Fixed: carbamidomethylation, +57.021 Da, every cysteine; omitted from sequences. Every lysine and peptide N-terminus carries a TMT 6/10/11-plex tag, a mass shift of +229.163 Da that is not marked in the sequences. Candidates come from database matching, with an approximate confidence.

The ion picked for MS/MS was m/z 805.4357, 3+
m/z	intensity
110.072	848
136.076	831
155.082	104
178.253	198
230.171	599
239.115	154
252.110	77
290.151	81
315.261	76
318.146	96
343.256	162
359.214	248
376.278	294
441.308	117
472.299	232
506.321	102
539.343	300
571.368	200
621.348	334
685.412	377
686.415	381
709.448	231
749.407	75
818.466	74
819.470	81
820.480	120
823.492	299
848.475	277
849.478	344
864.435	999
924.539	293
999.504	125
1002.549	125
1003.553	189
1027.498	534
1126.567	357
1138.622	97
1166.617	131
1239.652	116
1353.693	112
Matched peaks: {"y1 +K": 376.278, "y2 +Y": 539.343, "y4 +GL": 709.448, "y5 +N": 823.492, "y6 +T": 924.539, "b1 +L": 343.256, "b2 +Y": 506.321, "b3 +D": 621.348, "b4 +Q": 749.407, "b5 +D": 864.435, "b6 +Y": 1027.498, "b7 +V": 1126.567, "b8 +L": 1239.652, "b9 +N": 1353.693, "a1": 315.261, "a6": 999.504, "int(HT)": 239.115, "int(NH)": 252.110, "immonium H": 110.072, "immonium Y": 136.076, "whole tag": 230.171}
First choice: LYDQDYVLNHTNGLYK
Conf.: 99%
Other contenders: none
Monoisotopic mass: 2413.2684 Da
Mass error: +7.0 ppm
Intensity explained: 67%
Cleavages seen: 14 of 15
From protein: Formate dehydrogenase, alpha subunit (Dhaf_4271, B8FUK6)
Taxon: Desulfitobacterium hafniense
Residues whose order the peaks leave open: G13-L14

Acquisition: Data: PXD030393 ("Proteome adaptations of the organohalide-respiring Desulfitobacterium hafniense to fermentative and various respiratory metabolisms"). The sample material stems from Desulfitobacterium hafniense DCB-2. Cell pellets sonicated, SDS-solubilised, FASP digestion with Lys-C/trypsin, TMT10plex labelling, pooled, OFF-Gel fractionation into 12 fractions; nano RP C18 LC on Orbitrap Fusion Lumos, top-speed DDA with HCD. Sample details: strain: DCB-2; material: cells; extract: OFF-Gel peptide fraction; fraction: 05. Cleaved with trypsin. The fragmentation method was HCD, and the measurements were made on Orbitrap Fusion Lumos.